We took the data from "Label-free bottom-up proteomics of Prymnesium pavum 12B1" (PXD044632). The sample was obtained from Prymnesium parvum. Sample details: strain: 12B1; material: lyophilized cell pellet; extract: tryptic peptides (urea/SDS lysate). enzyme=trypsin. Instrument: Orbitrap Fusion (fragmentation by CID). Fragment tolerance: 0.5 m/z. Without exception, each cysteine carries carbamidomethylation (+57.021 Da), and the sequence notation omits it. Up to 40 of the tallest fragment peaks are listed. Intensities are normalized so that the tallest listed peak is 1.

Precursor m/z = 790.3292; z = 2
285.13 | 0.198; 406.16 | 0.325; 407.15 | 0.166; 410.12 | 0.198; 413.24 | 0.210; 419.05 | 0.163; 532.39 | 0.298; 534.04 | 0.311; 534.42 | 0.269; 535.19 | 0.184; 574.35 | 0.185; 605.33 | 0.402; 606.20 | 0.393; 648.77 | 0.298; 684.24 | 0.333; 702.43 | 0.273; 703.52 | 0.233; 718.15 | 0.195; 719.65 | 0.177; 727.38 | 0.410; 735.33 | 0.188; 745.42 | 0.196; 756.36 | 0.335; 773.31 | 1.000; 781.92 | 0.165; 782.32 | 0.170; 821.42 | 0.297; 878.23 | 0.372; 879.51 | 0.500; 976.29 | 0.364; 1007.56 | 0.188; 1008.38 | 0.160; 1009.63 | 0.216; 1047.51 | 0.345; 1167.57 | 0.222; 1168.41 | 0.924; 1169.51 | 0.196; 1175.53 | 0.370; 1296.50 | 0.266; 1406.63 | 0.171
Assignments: 285.13 = b4 | 406.16 = y3 | 413.24 = b5 | 534.04 = y4 | 605.33 = y5 | 684.24 = y12 2+ or b7-H2O | 702.43 = b7 | 719.65 = y13 2+ | 821.42 = y7 | 878.23 = y8 | 1007.56 = y9 | 1167.57 = y10
Sequence: AAAAQCEGSEAQCAR [high, 99%]
Mods: only the fixed ones | Monoisotopic mass: 1578.6515 Da | Explained intensity: 28% | Bond coverage: 9 of 14 | Protein's organism: Prymnesium parvum | Measured neutral mass: 1578.644 Da | Order not fixed by the main ion series: S9-E10, C13-R15